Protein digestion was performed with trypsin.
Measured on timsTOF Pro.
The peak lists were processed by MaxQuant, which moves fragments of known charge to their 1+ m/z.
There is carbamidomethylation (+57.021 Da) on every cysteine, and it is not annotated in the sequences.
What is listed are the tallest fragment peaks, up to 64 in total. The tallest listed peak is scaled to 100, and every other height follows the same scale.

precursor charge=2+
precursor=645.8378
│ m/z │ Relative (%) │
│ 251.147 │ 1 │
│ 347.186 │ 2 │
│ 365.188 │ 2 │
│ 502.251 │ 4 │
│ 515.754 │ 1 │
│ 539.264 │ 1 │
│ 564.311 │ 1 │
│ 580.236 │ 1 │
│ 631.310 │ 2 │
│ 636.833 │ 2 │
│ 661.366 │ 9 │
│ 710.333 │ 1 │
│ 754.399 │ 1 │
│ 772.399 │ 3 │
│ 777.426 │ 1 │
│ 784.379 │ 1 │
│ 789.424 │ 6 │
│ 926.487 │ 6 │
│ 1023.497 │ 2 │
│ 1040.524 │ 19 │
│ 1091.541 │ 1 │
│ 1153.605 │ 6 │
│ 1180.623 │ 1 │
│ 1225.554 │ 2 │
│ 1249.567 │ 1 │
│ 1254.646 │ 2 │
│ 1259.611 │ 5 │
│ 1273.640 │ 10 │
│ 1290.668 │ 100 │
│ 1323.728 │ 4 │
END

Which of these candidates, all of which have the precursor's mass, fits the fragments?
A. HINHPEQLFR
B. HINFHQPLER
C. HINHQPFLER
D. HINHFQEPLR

HINHQPFLER (C).

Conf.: very strong, 99%
Peaks accounted for: 251.15 b2; 347.19 b3-18; 365.19 b3; 502.25 b4; 564.31 y4; 636.83 p-18(2+); 661.37 y5; 710.33 b6-17; 772.40 y6-17; 789.42 y6; 926.49 y7; 1023.50 y8-17; 1040.52 y8; 1153.61 y9; 1290.67 p